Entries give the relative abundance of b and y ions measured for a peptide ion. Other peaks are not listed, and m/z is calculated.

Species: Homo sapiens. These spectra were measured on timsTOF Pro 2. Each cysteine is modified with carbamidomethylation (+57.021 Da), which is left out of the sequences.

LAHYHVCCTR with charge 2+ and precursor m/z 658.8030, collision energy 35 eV
'276.167': 51.9 = y2
'322.187': 100.0 = b3
'436.197': 48.1 = y3
'485.251': 62.6 = b4
'596.228': 63.9 = y4
'622.310': 48.7 = b5
'695.296': 72.8 = y5
'721.378': 38.6 = b6
'832.355': 69.0 = y6
'995.419': 82.3 = y7
'1132.478': 26.0 = y8
'1203.515': 17.1 = y9

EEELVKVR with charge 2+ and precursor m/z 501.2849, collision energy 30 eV
'259.092': 52.3 = b2
'274.187': 50.6 = y2
'388.135': 55.7 = b3
'402.282': 39.8 = y3
'501.219': 52.3 = b4
'501.351': 88.1 = y4
'614.435': 100.0 = y5
'743.477': 100.0 = y6
'827.451': 29.5 = b7
'872.520': 36.9 = y7

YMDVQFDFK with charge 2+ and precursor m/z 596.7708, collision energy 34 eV
'294.181': 100.0 = y2
'409.208': 55.9 = y3
'410.138': 24.1 = b3
'556.277': 35.3 = y4
'637.265': 21.8 = b5
'684.335': 54.7 = y5
'783.404': 40.0 = y6
'784.333': 28.2 = b6
'898.430': 75.3 = y7
'899.360': 12.4 = b7
'1029.471': 30.0 = y8

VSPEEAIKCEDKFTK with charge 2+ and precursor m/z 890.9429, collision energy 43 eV
'395.229': 72.5 = y3
'523.324': 96.2 = y4
'542.246': 57.5 = b5
'613.283': 100.0 = b6
'638.351': 68.8 = y5
'726.367': 56.2 = b7
'854.462': 23.8 = b8
'927.424': 61.2 = y7
'1055.519': 72.5 = y8
'1168.603': 75.0 = y9
'1239.640': 65.0 = y10
'1258.562': 63.8 = b11

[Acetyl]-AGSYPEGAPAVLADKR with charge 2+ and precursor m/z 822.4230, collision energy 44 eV
'258.108': 57.6 = b3
'303.214': 70.8 = y2
'421.172': 29.9 = b4
'489.278': 54.2 = y4
'602.362': 66.7 = y5
'647.267': 36.8 = b6
'701.430': 49.3 = y6
'704.289': 48.6 = b7
'775.326': 37.5 = b8
'869.520': 100.0 = y8
'940.557': 24.3 = y9
'997.579': 45.1 = y10
'1126.621': 18.1 = y11
'1223.674': 57.6 = y12

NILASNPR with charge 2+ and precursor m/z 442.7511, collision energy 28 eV
'228.134': 41.7 = b2
'386.215': 35.3 = y3
'473.247': 30.0 = y4
'544.284': 48.7 = y5
'657.368': 100.0 = y6
'770.452': 19.8 = y7

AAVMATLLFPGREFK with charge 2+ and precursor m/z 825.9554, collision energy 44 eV
'242.150': 39.3 = b3
'373.190': 27.7 = b4
'444.228': 40.5 = b5
'545.275': 22.3 = b6
'579.325': 18.6 = y4
'636.346': 22.7 = y5
'658.359': 36.0 = b7
'733.399': 100.0 = y6
'771.443': 39.7 = b8
'880.468': 23.6 = y7
'918.512': 13.2 = b9
'993.552': 36.0 = y8
'1106.636': 28.9 = y9
'1207.683': 21.5 = y10
'1228.687': 20.7 = b12
'1278.720': 8.3 = y11
'1357.730': 3.7 = b13
'1409.761': 45.0 = y12

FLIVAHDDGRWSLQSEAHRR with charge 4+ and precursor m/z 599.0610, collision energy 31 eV
'261.160': 31.3 = b2
'331.220': 13.2 = y2
'374.244': 39.3 = b3
'442.228': 32.1 = y7++
'456.235': 22.1 = b8++
'468.279': 9.0 = y3
'473.312': 15.7 = b4
'539.316': 29.1 = y4
'542.286': 24.6 = y9++
'544.349': 13.2 = b5
'562.796': 100.0 = b10++
'635.326': 15.9 = y10++
'668.359': 18.7 = y5
'681.408': 13.4 = b6
'699.352': 15.9 = b12++
'713.377': 25.1 = y11++
'741.887': 26.6 = y12++
'755.391': 13.9 = y6
'796.435': 21.9 = b7
'799.401': 25.4 = y13++
'819.923': 41.6 = b14++
'856.914': 23.9 = y14++
'863.439': 16.4 = b15++
'883.449': 18.2 = y7
'911.462': 15.7 = b8
'925.444': 9.9 = y15++
'960.962': 25.9 = y16++
'963.479': 3.2 = b17++
'1010.496': 9.2 = y17++

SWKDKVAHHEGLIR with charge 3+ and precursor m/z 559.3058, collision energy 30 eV
'274.119': 62.7 = b2
'362.709': 59.1 = y6++
'458.309': 41.6 = y4
'466.757': 76.8 = y8++
'516.291': 84.5 = y9++
'545.283': 76.1 = b9++
'580.338': 58.4 = y10++
'587.351': 78.9 = y5
'609.804': 58.4 = b10++
'637.852': 93.0 = y11++
'701.899': 100.0 = y12++
'724.410': 90.9 = y6
'744.404': 59.9 = b6
'751.399': 65.5 = b13++
'815.441': 6.3 = b7
'861.469': 68.3 = y7
'932.506': 18.3 = y8
'952.500': 34.5 = b8
'1031.574': 38.7 = y9

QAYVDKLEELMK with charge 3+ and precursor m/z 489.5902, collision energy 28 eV
'278.153': 32.8 = y2
'391.237': 42.7 = y3
'445.754': 54.9 = y7++
'462.235': 25.5 = b4
'503.268': 84.8 = y8++
'520.280': 40.2 = y4
'552.802': 100.0 = y9++
'634.334': 82.4 = y10++
'649.323': 88.7 = y5
'660.829': 36.3 = b11++
'669.852': 33.3 = y11++
'762.407': 59.3 = y6
'818.441': 8.8 = b7
'890.502': 26.0 = y7
'947.483': 27.4 = b8
'1005.529': 28.4 = y8

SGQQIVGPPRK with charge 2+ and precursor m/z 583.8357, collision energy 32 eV
'273.119': 22.7 = b3
'400.267': 19.1 = y3
'401.178': 39.2 = b4
'497.319': 19.7 = y4
'514.262': 20.7 = b5
'554.341': 35.6 = y5
'613.330': 38.2 = b6
'653.409': 100.0 = y6
'670.352': 24.6 = b7
'766.493': 15.5 = y7
'894.552': 58.6 = y8
'1020.559': 27.2 = b10

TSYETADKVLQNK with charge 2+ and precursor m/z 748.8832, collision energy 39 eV
'261.156': 78.7 = y2
'389.214': 76.7 = y3
'481.193': 35.9 = b4
'502.298': 65.0 = y4
'582.241': 53.4 = b5
'601.367': 100.0 = y5
'729.462': 29.1 = y6
'768.305': 72.8 = b7
'844.489': 43.7 = y7
'896.400': 61.2 = b8
'915.526': 69.9 = y8
'995.468': 29.1 = b9
'1016.573': 99.0 = y9
'1108.552': 68.9 = b10
'1145.616': 57.3 = y10

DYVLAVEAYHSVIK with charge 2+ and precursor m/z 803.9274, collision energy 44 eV
'260.197': 100.0 = y2
'279.098': 98.5 = b2
'359.265': 59.9 = y3
'378.166': 99.3 = b3
'446.297': 92.7 = y4
'491.250': 40.9 = b4
'562.287': 73.0 = b5
'583.356': 40.9 = y5
'746.420': 29.9 = y6
'790.398': 6.6 = b7
'817.457': 16.8 = y7
'861.435': 14.6 = b8
'946.499': 48.9 = y8
'1045.568': 32.1 = y9
'1116.605': 97.8 = y10
'1229.689': 63.5 = y11
'1328.757': 32.1 = y12
'1347.658': 32.1 = b12

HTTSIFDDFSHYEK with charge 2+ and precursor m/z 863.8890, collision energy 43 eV
'239.114': 85.4 = b2
'276.155': 36.5 = y2
'340.162': 77.1 = b3
'439.219': 100.0 = y3
'540.278': 84.4 = b5
'576.278': 75.0 = y4
'663.310': 80.2 = y5
'687.346': 53.1 = b6
'802.373': 33.3 = b7
'810.378': 60.4 = y6
'917.400': 65.6 = b8
'925.405': 51.0 = y7
'1040.432': 49.0 = y8
'1064.468': 21.9 = b9
'1151.500': 72.9 = b10
'1187.500': 39.6 = y9
'1300.584': 22.9 = y10
'1451.623': 45.8 = b12
'1488.664': 34.4 = y12
'1589.712': 10.4 = y13